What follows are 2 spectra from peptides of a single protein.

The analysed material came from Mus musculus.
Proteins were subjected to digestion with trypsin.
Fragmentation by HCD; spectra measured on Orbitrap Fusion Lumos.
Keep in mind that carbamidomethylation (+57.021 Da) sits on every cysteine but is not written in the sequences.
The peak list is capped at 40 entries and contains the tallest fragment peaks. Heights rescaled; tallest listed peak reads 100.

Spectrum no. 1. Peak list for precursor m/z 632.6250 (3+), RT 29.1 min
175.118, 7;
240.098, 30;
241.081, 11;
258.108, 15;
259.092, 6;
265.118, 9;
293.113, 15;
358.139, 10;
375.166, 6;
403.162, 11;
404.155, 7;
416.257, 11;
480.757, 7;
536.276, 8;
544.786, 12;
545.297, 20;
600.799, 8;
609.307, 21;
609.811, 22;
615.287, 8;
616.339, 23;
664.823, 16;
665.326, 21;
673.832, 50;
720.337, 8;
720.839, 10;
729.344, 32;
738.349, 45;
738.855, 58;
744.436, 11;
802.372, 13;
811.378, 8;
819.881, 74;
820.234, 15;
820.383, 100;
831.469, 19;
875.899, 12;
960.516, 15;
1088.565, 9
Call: EQYEEEQESKAELQR [99%]
Fragment assignments: 175.118 [y1] | 240.098 [b2-H2O] | 241.081 [b2-NH3] | 258.108 [b2] | 259.092 [internal EE] | 265.118 [internal YE-CO] | 293.113 [internal YE] | 403.162 [b3-H2O] | 416.257 [y3] | 480.757 [y8²⁺] | 536.276 [y9-NH3²⁺] | 544.786 [y9²⁺] | 545.297 [y4] | 600.799 [y10-NH3²⁺] | 609.307 [y10²⁺] | 609.811 [y10²⁺ M+1] | 616.339 [y5] | 664.823 [y11-H2O²⁺] | 665.326 [y11-H2O²⁺ M+1] | 673.832 [y11²⁺] | 729.344 [y12-H2O²⁺] | 738.349 [y12²⁺] | 738.855 [y12²⁺ M+1] | 744.436 [y6] | 819.881 [y13²⁺] | 820.383 [y13²⁺ M+1] | 831.469 [y7] | 960.516 [y8] | 1088.565 [y9]

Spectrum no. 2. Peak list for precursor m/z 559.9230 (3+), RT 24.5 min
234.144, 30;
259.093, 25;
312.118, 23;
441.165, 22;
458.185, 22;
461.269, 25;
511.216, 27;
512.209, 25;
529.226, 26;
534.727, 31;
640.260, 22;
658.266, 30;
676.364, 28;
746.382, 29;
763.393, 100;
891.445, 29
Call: QAEEAEEQSNTNLSK [99%]
Fragment assignments: 234.144 [y2] | 259.093 [internal EE] | 312.118 [b3-NH3] | 441.165 [b4-NH3] | 458.185 [b4] | 461.269 [y4] | 511.216 [b5-H2O] | 512.209 [b5-NH3] | 529.226 [b5] | 640.260 [b6-H2O] | 658.266 [b6] | 676.364 [y6] | 746.382 [y7-NH3] | 763.393 [y7] | 891.445 [y8]

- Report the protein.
  Myosin-2 (Myh2, G3UW82).